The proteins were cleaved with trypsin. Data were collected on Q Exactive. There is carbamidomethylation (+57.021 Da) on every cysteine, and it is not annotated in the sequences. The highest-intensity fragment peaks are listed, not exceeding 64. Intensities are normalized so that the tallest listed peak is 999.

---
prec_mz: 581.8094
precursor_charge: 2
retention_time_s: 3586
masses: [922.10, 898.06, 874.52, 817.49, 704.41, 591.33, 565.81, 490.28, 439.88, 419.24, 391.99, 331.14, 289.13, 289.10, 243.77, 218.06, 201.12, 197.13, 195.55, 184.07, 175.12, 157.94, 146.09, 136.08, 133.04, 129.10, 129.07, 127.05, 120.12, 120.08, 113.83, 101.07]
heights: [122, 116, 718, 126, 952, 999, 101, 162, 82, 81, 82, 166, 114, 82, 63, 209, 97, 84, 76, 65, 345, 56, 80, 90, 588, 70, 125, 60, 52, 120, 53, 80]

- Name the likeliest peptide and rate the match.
  AGCGLITALMR 0.99

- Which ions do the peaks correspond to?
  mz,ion
101.07,a2
129.07,b2
133.04,C(cam) immonium
175.12,y1
218.06,internal-GC
289.10,b3
289.13,y2-NH3
331.14,internal-CGL
419.24,y3
490.28,y4
591.33,y5
704.41,y6
817.49,y7
874.52,y8

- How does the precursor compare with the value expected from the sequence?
  With a calculated m/z of 581.8072, the error comes to +3.8 ppm.